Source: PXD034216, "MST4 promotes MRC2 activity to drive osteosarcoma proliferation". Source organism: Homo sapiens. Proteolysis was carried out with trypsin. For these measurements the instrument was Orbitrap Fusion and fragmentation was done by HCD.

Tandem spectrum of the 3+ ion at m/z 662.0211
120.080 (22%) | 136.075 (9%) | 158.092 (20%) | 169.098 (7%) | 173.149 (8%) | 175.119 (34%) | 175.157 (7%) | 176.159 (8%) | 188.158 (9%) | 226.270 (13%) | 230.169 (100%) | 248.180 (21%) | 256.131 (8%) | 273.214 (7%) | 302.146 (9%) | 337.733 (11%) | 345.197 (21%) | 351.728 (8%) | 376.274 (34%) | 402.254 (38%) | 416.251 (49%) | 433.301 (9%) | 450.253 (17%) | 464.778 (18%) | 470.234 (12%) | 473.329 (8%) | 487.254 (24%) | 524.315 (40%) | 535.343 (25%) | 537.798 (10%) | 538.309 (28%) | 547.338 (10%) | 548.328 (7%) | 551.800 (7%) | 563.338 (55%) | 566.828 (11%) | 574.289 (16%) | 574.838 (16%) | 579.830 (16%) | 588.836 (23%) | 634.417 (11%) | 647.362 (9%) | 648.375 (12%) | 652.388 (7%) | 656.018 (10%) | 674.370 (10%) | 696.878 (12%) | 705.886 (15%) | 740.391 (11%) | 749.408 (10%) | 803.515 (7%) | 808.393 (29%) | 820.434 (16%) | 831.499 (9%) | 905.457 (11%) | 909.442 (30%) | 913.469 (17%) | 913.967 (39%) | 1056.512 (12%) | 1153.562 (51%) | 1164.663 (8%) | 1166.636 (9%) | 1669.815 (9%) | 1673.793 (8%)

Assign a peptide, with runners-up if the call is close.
{"[TMT6plex]-DK[TMT6plex]EPFTFSSPASGR": "almost certain, 99%"}

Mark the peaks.
imm F: 120.080
y1-NH3: 158.092
int PA: 169.098
y1: 175.119
cleaved tag: 230.169
int SPA: 256.131
y3-NH3: 302.146
b1: 345.197
b2²⁺: 351.728
b3²⁺: 416.251
b4²⁺: 464.778
y5-NH3: 470.234
b5²⁺: 538.309
y6: 574.289
b6-H2O²⁺: 579.830
b6²⁺: 588.836
precursor-H2O³⁺: 656.018
b8-H2O²⁺: 696.878
b8²⁺: 705.886
b9-H2O²⁺: 740.391
b9²⁺: 749.408
y8: 808.393
y13²⁺: 820.434
b3: 831.499
y9: 909.442
y10: 1056.512
y11: 1153.562

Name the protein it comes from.
Transcription initiation factor TFIID subunit 2 (TAF2, Q6P1X5), residues 1177 to 1190.